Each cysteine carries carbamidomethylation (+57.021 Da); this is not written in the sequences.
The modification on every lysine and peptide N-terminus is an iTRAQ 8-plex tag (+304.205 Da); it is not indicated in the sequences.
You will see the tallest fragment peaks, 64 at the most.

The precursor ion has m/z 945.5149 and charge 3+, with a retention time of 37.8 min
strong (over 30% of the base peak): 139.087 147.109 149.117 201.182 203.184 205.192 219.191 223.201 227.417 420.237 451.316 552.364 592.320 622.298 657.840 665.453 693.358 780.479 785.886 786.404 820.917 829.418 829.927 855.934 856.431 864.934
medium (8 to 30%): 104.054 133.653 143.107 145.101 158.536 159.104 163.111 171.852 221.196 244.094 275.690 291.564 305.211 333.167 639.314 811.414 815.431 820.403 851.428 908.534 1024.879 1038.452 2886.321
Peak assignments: 451.316 is y1 +K; 552.364 is y2 +T; 665.453 is y3 +I; 780.479 is y4 +D; 908.534 is y5 +Q; 420.237 is b1 +D; 622.298 is b3 +SD; 592.320 is b5^2+ +KE; 657.840 is b6^2+ +M; 693.358 is b7^2+ +A; 829.418 is b10^2+ +ANS; 864.934 is b11^2+ +A; 820.403 is b10-H2O^2+; 820.917 is b10-NH3^2+; 855.934 is b11-H2O^2+; 856.431 is b11-NH3^2+; 244.094 is int. QD; 104.054 is imm M; 305.211 is intact tag
Best hit: DSDKEMAANSAVVQDITK - 0.99
Modifications: only the fixed ones | Formula: C99[13C]21H204N31[15N]3O41S | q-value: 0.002 | Order not fixed by the main ion series: S2-D3, K4-E5, A8-S10

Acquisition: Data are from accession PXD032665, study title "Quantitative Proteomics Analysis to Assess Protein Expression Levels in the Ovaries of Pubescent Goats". The origin of the sample is Capra hircus. The proteins were cleaved with trypsin. For these measurements the instrument was Q Exactive HF.